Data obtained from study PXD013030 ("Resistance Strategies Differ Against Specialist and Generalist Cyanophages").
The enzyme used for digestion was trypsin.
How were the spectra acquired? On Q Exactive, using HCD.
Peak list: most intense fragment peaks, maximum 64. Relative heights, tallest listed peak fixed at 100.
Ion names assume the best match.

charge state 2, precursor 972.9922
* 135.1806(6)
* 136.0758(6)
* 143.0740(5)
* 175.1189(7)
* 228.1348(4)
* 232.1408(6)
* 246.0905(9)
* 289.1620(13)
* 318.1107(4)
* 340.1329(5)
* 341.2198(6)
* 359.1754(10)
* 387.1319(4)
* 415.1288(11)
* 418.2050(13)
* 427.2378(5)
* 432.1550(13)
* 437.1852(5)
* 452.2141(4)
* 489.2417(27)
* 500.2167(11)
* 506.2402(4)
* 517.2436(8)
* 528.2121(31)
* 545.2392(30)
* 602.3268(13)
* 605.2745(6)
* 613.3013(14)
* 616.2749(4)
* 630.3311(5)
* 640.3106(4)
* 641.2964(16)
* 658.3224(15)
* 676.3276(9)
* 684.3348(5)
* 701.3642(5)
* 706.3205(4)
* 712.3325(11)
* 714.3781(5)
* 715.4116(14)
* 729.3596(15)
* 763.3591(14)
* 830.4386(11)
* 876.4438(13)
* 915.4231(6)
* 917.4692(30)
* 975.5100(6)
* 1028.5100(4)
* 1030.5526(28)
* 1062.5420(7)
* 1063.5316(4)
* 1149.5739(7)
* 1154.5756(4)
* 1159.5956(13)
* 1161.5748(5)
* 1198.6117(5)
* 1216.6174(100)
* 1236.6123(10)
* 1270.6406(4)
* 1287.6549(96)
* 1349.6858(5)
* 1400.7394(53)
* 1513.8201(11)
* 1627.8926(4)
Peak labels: y1 = 175.1189, int. NL = 228.1348, int. MN = 246.0905, y2 = 289.1620, b3 = 318.1107, int. NLL = 341.2198, int. MNL = 359.1754, b4-17 = 415.1288, y3 = 418.2050, b4 = 432.1550, y4 = 489.2417, a5 = 517.2436, b5-17 = 528.2121, b5 = 545.2392, y5 = 602.3268, a6 = 630.3311, b6-18 = 640.3106, b6-17 = 641.2964, b6 = 658.3224, a7 = 701.3642, b7-17 = 712.3325, y6 = 715.4116, b7 = 729.3596, y7 = 830.4386, b9 = 915.4231, y8 = 917.4692, b10 = 1028.5100, y9 = 1030.5526, y10 = 1159.5956, y11-18 = 1198.6117, y11 = 1216.6174, y12 = 1287.6549, y13 = 1400.7394, y14 = 1513.8201
Best match: N[+0.9840]AMNLLAGELSDLLAENR
Conf.: likely
Close rivals: NAMN[+0.9840]LLAGELSDLLAENR - unlikely
Positional isomers that this scan does not fully resolve.